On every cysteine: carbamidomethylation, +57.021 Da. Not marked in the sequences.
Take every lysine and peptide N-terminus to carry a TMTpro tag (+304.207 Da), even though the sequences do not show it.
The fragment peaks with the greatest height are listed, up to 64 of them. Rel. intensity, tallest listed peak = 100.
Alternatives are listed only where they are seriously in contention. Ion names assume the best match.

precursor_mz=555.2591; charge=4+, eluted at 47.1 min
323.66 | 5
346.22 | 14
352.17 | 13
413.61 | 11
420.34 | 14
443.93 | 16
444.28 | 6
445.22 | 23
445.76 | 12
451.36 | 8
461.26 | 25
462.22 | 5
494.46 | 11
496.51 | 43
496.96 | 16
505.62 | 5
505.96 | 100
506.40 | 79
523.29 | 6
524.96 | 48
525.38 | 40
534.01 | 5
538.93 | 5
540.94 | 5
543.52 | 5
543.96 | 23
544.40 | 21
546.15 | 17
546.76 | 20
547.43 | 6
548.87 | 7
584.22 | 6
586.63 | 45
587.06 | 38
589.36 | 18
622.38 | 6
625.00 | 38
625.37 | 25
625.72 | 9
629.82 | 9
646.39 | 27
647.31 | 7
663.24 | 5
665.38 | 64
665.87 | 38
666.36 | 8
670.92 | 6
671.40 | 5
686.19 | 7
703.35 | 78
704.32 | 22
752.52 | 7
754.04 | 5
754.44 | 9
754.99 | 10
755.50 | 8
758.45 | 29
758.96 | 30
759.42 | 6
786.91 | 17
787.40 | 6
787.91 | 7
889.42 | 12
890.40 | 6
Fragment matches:
y4	346.22
y6 +QD	589.36
y7 +G	646.39
y8 +G	703.35
y8++	352.17
y9 +W	889.42
y9++	445.22
b7++	629.82
b8++ +A	665.38
b9++ +W	758.45
b9+++	505.96
b10++ +G	786.91
b10+++	524.96
b13+++ +GQD	625.00
y5 or b1	461.26
y16+++ or b12+++	586.63
y7 isotope	647.31
y8 isotope	704.32
y9 isotope	890.40
Potential peptides:
1. RPHCGWCAWGGQDGGGR, probability 0.99
Modifications: only the fixed ones | Monoisotopic mass: 2217.0029 Da | Cleavages seen: 6 of 16 | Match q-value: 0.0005 | Observed mass: 2217.007 Da | Residues whose order the peaks leave open: R1-C7, Q12-D13, G14-R17

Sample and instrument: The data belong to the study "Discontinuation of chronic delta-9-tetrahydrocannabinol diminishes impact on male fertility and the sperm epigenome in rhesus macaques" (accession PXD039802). This sample is of Macaca mulatta origin. Adult male rhesus macaques consumed daily THC edibles with stepwise dose increases, then stopped THC; each animal served as its own control. Seminal fluid was sampled before THC, at moderate and heavy THC doses, and after discontinuation, and compared by TMT quantitative proteomics. Sample conditions: run type: fraction series; material: seminal fluid; mixed conditions: pre-THC, moderate THC, heavy THC and post-discontinuation samples plus pooled reference. The digest was prepared with trypsin. Spectrometer: Orbitrap Fusion. Fragment m/z values are accurate only to about 0.5.